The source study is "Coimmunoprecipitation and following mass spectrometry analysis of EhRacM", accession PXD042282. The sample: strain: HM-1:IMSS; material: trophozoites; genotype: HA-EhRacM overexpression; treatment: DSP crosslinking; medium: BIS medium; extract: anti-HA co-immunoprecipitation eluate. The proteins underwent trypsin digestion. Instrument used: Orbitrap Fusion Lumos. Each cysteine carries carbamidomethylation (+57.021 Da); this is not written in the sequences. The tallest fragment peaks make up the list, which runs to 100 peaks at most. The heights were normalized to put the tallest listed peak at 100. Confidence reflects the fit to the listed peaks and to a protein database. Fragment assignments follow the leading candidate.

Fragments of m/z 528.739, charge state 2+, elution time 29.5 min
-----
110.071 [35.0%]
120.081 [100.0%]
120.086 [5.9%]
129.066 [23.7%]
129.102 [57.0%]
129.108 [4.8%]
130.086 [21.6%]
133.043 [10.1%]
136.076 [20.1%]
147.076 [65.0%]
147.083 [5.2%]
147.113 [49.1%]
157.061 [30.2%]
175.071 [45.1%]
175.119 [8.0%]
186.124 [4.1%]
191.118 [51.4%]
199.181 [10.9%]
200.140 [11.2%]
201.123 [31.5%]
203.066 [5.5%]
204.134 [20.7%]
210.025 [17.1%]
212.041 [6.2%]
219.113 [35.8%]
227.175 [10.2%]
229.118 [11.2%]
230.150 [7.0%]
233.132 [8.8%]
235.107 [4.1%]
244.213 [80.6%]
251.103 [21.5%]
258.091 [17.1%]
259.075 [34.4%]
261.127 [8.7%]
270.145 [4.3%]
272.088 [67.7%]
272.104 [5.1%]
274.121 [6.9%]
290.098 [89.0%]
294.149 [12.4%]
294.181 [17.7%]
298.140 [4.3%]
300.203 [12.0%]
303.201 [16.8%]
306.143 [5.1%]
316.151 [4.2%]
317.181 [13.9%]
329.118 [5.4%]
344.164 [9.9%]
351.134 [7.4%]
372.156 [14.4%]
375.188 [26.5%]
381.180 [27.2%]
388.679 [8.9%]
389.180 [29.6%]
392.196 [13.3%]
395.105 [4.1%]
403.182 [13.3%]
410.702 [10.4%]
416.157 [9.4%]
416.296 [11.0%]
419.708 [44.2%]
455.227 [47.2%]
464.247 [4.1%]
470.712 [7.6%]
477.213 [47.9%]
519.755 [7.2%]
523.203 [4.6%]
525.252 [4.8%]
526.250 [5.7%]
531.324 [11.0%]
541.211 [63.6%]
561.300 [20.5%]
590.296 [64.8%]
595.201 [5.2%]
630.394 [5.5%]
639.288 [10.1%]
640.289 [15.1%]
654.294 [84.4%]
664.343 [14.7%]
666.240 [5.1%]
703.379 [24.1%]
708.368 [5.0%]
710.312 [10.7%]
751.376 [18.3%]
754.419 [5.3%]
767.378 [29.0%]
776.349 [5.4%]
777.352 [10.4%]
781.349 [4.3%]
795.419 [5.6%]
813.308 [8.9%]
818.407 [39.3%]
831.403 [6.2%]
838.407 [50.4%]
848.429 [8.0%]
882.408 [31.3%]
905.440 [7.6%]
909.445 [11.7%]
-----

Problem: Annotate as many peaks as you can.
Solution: 147.113 y1 | 294.149 y2 | 381.180 y3 | 541.211 y4 | 654.294 y5 | 767.378 y6 | 882.408 y7 | 175.071 b2 | 290.098 b3 | 403.182 b4 | 129.102 y1-H2O | 130.086 y1-NH3 | 230.150 y2-CH4SO | 317.181 y3-CH4SO | 477.213 y4-CH4SO | 523.203 y4-H2O | 590.296 y5-CH4SO | 703.379 y6-CH4SO | 375.188 y6-H2O 2+ | 818.407 y7-CH4SO | 905.440 y8-CH4SO | 157.061 b2-H2O | 272.088 b3-H2O | 147.076 a2 | 298.140 internal SDI-H2O | 316.151 internal SDI | 395.105 internal CSM(+15.99) | 133.043 immonium C(cam)

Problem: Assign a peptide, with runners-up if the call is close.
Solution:
1. SSDIICSM(+15.99)K: firm
Likely co-fragmented peptide: DYHNACFK [z=2] - 294.181 y2 | 416.157 b3 | 525.252 y4 | 639.288 y5 | 776.349 y6